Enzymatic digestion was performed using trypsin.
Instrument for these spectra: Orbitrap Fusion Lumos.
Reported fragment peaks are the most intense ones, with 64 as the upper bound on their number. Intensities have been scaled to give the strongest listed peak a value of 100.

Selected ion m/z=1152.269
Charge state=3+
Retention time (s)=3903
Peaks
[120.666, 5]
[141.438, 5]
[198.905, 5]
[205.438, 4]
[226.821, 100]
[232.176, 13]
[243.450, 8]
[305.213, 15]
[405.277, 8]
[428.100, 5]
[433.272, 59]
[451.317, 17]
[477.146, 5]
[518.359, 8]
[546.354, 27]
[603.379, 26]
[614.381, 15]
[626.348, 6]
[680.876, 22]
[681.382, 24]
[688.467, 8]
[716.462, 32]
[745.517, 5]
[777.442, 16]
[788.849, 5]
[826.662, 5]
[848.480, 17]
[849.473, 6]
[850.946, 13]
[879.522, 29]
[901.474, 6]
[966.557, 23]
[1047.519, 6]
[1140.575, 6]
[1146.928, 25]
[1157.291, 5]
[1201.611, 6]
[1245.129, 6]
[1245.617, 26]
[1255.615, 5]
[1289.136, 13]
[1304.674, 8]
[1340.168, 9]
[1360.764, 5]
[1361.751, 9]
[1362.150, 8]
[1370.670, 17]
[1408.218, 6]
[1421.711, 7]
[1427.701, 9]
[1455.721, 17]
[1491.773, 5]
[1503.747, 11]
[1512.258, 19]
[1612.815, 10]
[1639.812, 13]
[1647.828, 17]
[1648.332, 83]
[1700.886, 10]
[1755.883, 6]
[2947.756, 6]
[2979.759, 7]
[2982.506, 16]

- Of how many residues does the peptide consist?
  It has 24 residues.

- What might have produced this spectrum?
  [+304.2071]-QIGIYSPNGQQYTPQDREQVAYYK[+304.2071]
How sure: 0.99
Also possible: none close

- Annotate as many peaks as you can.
  305.213 is intact tag, 405.277 is a1, 433.272 is b1, 451.317 is y1, 518.359 is a2, 546.354 is b2, 603.379 is b3, 614.381 is y2, 680.876 is y8^2, 681.382 is y8^2+i, 688.467 is a4, 716.462 is b4, 777.442 is y3, 848.480 is y4, 850.946 is y11^2, 879.522 is b5, 901.474 is y12^2, 966.557 is b6, 1245.129 is y18^2, 1245.617 is b19-H2O^2, 1360.764 is y8, 1700.886 is y11